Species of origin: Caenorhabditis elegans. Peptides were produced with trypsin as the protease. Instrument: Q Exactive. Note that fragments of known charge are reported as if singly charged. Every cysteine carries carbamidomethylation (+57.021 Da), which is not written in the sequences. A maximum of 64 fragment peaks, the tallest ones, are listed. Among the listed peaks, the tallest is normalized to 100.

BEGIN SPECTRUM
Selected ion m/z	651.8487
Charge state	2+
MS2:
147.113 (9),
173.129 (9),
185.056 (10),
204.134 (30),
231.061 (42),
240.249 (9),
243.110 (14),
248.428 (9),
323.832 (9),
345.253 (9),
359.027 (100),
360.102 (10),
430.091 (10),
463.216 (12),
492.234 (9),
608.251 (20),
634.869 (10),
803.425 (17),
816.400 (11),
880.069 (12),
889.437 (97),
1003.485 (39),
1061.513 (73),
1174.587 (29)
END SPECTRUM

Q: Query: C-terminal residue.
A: The residue is lysine (K).

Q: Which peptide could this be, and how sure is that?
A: KIEEIQVSGDGK, 0.99

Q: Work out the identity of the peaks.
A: 147.113 y(1) | 204.134 y(2) | 463.216 y(5) | 803.425 y(8) | 1061.513 y(10) | 1174.587 y(11)

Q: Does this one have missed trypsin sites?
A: 1 missed, following K1.

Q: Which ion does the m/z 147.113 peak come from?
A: m/z 147.113 is y(1): the last residue (K), charge 1+.

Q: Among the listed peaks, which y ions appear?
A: y1, y2, y5, y8, y10 and y11.